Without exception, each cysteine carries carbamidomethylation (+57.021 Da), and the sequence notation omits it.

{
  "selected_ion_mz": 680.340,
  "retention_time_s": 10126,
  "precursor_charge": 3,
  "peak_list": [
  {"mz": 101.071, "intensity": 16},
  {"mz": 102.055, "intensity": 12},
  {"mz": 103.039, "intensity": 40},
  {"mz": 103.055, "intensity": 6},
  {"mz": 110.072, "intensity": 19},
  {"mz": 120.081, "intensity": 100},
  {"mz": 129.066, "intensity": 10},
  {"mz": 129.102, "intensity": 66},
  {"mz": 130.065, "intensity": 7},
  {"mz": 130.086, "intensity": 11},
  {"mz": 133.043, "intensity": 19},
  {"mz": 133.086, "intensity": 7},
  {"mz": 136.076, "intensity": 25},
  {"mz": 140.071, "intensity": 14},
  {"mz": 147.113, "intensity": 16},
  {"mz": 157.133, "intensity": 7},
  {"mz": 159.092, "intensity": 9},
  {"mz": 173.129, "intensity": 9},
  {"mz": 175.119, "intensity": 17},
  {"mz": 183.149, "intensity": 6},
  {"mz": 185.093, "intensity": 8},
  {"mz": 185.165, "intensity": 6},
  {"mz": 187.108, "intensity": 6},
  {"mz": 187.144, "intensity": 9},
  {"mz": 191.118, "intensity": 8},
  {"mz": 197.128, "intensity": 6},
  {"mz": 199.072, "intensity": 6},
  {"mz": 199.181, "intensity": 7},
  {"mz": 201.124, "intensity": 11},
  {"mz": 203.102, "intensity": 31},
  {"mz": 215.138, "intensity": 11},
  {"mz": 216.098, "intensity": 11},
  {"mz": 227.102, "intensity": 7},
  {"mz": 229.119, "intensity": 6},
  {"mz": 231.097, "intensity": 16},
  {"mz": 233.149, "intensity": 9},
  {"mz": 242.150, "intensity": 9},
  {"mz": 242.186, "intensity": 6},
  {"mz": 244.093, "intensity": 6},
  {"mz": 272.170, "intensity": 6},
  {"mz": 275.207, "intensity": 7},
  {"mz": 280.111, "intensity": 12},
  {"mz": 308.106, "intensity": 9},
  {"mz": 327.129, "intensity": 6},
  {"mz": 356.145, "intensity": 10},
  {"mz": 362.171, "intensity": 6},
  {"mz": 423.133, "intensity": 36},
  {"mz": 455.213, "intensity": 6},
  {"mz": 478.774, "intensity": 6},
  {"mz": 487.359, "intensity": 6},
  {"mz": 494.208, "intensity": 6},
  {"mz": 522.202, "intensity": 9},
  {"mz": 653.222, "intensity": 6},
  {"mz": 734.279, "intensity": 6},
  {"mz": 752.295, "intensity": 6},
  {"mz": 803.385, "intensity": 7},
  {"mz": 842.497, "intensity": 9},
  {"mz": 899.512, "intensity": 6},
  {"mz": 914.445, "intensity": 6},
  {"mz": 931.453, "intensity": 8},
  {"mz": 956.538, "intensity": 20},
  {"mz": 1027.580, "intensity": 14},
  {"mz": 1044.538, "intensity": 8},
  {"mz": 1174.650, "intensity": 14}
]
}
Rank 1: TECFDVIFAGGPEEVLKK - 0.90
PTMs: only the fixed ones | Explained intensity: 53% | Protein match: Procollagen-lysine,2-oxoglutarate 5-dioxygenase 2 (PLOD2, O00469) | Protein's organism: Homo sapiens | Precursor neutral mass: 2037.998 Da
Ion assignments: 102.055 [Imm-E], 120.081 [Imm-F], 129.102 [y1-H2O], 130.086 [y1-NH3], 133.043 [Imm-C(cam)], 147.113 [y1], 203.102 [a2], 231.097 [b2], 275.207 [y2], 356.145 [int PEE], 362.171 [int FDV], 423.133 [int CFD], 455.213 [int PEEV], 478.774 [y9^2+], 487.359 [y4], 522.202 [int CFDV], 653.222 [b5], 734.279 [b6-H2O], 752.295 [b6], 842.497 [y7], 899.512 [y8], 956.538 [y9], 1027.580 [y10], 1174.650 [y11]

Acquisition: Biological source: Homo sapiens. Conditions of this sample: material: primary fibroblasts; treatment: interleukin 1-beta; extract: cytoplasmic fraction; method: Q Exactive, data-dependent, label-free. Peptides were fragmented with HCD.